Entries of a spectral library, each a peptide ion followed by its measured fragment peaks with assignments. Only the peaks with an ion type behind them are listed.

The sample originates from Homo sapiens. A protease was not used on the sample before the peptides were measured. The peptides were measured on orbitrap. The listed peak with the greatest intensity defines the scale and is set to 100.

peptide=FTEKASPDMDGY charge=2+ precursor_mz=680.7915
```
{102.056, 2} = E immonium
{104.053, 17} = M immonium
{120.081, 45} = F immonium
{136.076, 100} = Y immonium
{173.056, 3} = internal DG
{182.082, 73} = y1
{213.087, 9} = internal PD
{221.129, 19} = a2
{231.114, 9} = b2-18
{239.103, 30} = y2
{240.134, 8} = internal EK-18
{247.075, 5} = internal DM
{249.124, 9} = b2
{258.145, 4} = internal EK
{336.120, 5} = y3-18
{344.129, 5} = internal PDM
{354.131, 6} = y3
{360.155, 5} = b3-18
{459.157, 12} = internal PDMD
{506.263, 3} = b4
{559.286, 11} = b5-18
{577.297, 13} = b5
{646.319, 6} = b6-18
{664.331, 20} = b6
{697.252, 15} = y6
{876.411, 29} = b8
{1007.450, 5} = b9
{1094.455, 2} = y10-18
{1122.483, 3} = b10
```
Assignment confidence: 99%